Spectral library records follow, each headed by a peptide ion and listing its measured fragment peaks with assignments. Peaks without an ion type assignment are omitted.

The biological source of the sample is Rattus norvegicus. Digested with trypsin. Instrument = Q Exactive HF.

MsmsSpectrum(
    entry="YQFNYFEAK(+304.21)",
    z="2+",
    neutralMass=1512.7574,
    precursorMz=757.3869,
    mz=[120.081, 136.076, 262.120, 275.103, 276.134, 292.129, 305.214, 425.182, 439.197, 451.320, 522.357, 536.214, 633.390, 651.400, 798.468, 961.531, 1075.573],
    abundance=[45, 94, 29, 17, 7, 69, 15, 20, 11, 78, 87, 13, 15, 76, 100, 13, 23],
    label=["imm(F)", "imm(Y)", "int(FN)", "b2-NH3", "int(QF)", "b2", "tag ion", "int(FNY)", "b3", "y1", "y2", "b4-NH3", "y3-H2O", "y3", "y4", "y5", "y6"]
)
Estimated confidence: firm

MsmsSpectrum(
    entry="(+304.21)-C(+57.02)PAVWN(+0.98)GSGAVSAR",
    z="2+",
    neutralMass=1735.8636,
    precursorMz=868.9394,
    mz=[158.092, 159.092, 175.119, 246.156, 268.165, 305.214, 316.163, 333.188, 432.256, 437.250, 560.315, 569.271, 605.341, 633.335, 647.347, 686.358, 687.341, 704.368, 704.409, 732.403, 802.368, 819.395, 918.482, 1005.474, 1033.509, 1104.543, 1175.580, 1254.622, 1255.608, 1272.633, 1305.619, 1404.692, 1736.870],
    abundance=[2, 1, 6, 1, 1, 4, 2, 1, 1, 10, 2, 2, 2, 8, 1, 2, 1, 55, 2, 13, 1, 6, 2, 15, 8, 6, 3, 1, 2, 52, 3, 1, 100],
    label=["y1-NH3", "imm(W)", "y1", "y2", "int(PAV)", "tag ion", "y3-NH3", "y3", "y4", "a1", "y6", "int(PAVWN(+0.98))", "a3", "b3", "y7", "y8-H2O", "y8-NH3", "y8", "a4", "b4", "y9-NH3", "y9", "b5", "y10", "b6", "y11", "y12", "y13-H2O", "y13-NH3", "y13", "b10", "b11", "precursor"]
)
Estimated confidence: firm

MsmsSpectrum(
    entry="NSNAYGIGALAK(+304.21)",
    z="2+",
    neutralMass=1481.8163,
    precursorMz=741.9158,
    mz=[136.076, 158.092, 174.087, 185.056, 186.087, 202.082, 273.120, 292.129, 298.115, 299.099, 305.215, 316.125, 349.150, 369.152, 370.136, 387.163, 451.320, 522.357, 590.220, 607.246, 635.442, 706.479, 763.500, 876.584, 933.605, 1096.670],
    abundance=[16, 6, 4, 4, 6, 32, 7, 4, 5, 6, 23, 18, 6, 5, 8, 31, 61, 57, 7, 5, 38, 20, 100, 15, 42, 16],
    label=["imm(Y)", "int(NA-CO)", "a2", "b2-NH3", "int(NA)", "b2", "int(SNA)", "int(AYG)", "b3-H2O", "b3-NH3", "tag ion", "b3", "int(NAY)", "b4-H2O", "b4-NH3", "b4", "y1", "y2", "b6-NH3", "b6", "y3", "y4", "y5", "y6", "y7", "y8"]
)
Estimated confidence: firm